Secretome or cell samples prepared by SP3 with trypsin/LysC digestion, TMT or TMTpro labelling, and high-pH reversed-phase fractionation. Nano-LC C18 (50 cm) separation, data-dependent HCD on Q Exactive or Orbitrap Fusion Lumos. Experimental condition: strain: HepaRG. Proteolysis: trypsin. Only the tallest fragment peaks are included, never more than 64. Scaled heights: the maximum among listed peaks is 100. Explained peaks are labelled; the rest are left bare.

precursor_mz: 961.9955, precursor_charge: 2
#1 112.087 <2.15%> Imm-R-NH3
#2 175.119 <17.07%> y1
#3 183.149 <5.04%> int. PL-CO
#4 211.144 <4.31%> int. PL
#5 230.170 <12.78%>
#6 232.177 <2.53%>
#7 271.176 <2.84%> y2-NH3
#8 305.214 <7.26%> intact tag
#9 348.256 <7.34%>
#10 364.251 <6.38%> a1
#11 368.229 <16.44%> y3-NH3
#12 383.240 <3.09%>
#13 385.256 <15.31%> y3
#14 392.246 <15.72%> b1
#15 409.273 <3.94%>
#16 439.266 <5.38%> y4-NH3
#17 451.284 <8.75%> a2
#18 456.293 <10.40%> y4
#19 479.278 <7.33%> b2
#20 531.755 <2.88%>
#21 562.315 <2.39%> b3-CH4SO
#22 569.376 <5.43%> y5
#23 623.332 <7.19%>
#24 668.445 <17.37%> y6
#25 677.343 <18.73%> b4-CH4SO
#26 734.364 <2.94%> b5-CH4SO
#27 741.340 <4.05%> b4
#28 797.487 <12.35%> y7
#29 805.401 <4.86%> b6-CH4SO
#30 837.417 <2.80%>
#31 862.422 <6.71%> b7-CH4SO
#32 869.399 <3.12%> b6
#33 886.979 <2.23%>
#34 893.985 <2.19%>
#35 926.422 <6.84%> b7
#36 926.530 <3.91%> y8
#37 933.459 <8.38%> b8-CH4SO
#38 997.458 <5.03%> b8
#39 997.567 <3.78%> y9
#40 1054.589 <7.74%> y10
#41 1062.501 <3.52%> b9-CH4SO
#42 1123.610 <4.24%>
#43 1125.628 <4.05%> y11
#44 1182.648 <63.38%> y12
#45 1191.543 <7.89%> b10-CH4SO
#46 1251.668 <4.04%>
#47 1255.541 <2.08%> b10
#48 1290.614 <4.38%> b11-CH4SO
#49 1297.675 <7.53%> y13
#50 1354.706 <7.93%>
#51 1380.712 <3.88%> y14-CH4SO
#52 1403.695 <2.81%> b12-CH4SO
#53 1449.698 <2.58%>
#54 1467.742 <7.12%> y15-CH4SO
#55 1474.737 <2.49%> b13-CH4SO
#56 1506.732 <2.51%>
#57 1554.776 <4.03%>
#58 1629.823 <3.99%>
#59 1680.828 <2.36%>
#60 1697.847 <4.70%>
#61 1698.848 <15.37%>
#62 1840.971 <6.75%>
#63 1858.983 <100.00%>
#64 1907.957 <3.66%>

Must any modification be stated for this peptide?
Yes. Reportable: a TMTpro tag on the N-terminus and oxidation on M3.

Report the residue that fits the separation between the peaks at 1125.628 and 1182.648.
Peak-to-peak difference 57.020; matches glycine (G), residue mass 57.021.

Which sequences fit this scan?
[+304.2071]-SSM[+15.9949]DGAGAEEVLAPLR
Conf.: secure

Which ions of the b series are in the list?
b1, b2, b4, b6, b7, b8 and b10.

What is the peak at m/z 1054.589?
That peak, m/z 1054.589, is y10: the last 10 residues (GAEEVLAPLR), charge 1+.

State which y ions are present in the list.
y1, y3, y4, y5, y6, y7, y8, y9, y10, y11, y12 and y13.